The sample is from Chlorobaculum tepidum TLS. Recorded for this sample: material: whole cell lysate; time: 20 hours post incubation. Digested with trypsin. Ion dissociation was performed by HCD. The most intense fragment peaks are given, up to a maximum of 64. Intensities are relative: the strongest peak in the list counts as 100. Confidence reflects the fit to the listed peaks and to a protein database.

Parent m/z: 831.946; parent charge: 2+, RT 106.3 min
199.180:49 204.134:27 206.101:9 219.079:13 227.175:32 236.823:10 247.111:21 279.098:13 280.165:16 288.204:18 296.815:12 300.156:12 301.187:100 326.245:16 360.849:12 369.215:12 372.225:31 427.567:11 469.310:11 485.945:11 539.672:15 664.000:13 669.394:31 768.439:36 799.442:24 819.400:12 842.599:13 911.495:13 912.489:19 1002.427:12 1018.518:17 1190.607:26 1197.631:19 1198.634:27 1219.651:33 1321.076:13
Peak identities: 204.134 (y2), 301.187 (y3), 372.225 (y4), 669.394 (y7), 1018.518 (y10), 1190.607 (y12), 227.175 (b2), 326.245 (b3), 199.180 (a2), 219.079 (internal M(+15.99)A), 247.111 (internal VM(+15.99)), 369.215 (internal PSIA)
ID: IIVM(+15.99)ATGEYPSIAPGK [90%]
Formula: C75H123N17O23S
Calculated mass: 1661.8698 Da
Matched intensity: 49%
Backbone bonds with an ion: 8 of 15
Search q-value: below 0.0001
Protein's organism: Chlorobaculum tepidum
Measured neutral mass: 1661.877 Da
Residues the ladder does not order: A5-T6, G7-Y9, P10-I12, G15-K16